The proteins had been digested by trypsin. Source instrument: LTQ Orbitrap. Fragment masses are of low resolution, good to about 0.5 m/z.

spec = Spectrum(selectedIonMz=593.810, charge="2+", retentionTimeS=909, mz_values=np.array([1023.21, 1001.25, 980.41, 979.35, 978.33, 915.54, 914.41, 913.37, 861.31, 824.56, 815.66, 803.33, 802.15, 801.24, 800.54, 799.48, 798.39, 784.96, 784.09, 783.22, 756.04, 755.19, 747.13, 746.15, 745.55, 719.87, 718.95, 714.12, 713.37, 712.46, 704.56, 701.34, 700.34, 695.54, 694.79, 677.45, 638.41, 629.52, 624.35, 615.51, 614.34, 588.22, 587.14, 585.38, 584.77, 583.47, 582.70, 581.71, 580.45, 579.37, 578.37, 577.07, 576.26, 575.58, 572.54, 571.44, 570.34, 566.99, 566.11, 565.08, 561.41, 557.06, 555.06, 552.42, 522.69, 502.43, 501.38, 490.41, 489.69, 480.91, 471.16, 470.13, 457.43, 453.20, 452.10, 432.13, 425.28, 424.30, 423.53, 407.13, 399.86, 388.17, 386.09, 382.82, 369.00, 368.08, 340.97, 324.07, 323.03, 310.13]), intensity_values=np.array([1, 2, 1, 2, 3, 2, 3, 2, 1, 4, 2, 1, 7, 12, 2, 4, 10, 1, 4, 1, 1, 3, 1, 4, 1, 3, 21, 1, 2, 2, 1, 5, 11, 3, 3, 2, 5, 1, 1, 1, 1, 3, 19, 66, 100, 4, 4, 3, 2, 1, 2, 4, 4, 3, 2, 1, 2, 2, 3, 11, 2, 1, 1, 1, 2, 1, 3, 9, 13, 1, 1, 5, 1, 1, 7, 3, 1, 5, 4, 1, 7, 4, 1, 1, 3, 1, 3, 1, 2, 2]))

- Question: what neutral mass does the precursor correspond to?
  The value is 1185.605 Da, the product of (m/z − 1.00728) and 2.

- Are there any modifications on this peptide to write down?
  No modifications to list.

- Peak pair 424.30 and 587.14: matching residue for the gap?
  Subtraction gives 162.84, which matches the residue mass of tyrosine (Y) (163.06).

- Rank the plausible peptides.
  QGSITLYNYK
Conf.: 0.99

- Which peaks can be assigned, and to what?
  310.13 y2, 369.00 b4-17, 424.30 y3, 425.28 y3 iso1, 470.13 b5-17, 471.16 b5-17 iso1, 584.77 prec-18^2, 587.14 y4, 588.22 y4 iso1, 700.34 y5, 701.34 y5 iso1, 801.24 y6, 802.15 y6 iso1, 914.41 y7, 915.54 y7 iso1

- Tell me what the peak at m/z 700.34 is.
  m/z 700.34: y5, the last 5 residues (LYNYK), charge 1+.

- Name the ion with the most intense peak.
  The identity of the m/z 584.77 peak is prec-18^2: the whole peptide after loss of water.

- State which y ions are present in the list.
  y2, y3, y4, y5, y6 and y7.

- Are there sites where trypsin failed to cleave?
  Zero.